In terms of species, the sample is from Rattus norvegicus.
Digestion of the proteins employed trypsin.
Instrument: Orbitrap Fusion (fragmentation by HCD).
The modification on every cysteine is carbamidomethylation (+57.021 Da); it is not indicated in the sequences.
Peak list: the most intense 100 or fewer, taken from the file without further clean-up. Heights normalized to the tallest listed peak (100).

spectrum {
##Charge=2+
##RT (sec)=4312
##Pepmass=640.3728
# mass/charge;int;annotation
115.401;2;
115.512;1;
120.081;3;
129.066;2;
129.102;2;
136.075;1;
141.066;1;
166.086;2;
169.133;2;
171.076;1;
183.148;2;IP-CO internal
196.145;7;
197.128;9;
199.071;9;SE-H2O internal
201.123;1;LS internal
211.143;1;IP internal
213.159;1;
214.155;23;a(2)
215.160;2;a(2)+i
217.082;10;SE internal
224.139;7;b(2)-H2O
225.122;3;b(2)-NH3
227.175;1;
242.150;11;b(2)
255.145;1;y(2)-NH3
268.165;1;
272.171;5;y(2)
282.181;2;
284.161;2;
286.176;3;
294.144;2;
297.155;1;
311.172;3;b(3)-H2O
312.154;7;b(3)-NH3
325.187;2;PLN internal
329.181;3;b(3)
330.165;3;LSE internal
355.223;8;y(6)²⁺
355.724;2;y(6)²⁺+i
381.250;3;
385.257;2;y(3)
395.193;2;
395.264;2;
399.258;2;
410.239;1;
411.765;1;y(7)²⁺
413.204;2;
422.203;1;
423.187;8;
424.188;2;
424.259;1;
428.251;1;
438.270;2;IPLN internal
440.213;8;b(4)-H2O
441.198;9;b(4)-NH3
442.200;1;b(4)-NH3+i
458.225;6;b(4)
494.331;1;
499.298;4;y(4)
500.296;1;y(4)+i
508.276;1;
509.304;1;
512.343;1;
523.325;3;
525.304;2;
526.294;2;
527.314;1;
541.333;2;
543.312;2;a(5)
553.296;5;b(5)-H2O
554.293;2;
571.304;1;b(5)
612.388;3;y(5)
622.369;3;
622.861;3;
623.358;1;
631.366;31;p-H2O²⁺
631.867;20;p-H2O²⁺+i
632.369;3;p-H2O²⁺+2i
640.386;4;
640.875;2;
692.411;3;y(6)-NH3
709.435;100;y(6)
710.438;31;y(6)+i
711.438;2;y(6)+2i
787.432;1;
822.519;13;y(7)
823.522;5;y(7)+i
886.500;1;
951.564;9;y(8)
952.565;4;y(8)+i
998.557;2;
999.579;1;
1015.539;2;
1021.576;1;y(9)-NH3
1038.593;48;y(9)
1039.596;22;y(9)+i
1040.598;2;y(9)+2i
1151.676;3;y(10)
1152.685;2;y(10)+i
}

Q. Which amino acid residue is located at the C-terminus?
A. That is arginine (R).

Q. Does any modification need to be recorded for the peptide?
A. No, none to report.

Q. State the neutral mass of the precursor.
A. From (m/z − 1.00728) × 2 we get 1278.731 Da.

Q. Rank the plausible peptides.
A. QLSEIPLNLPR
Estimated confidence: 0.99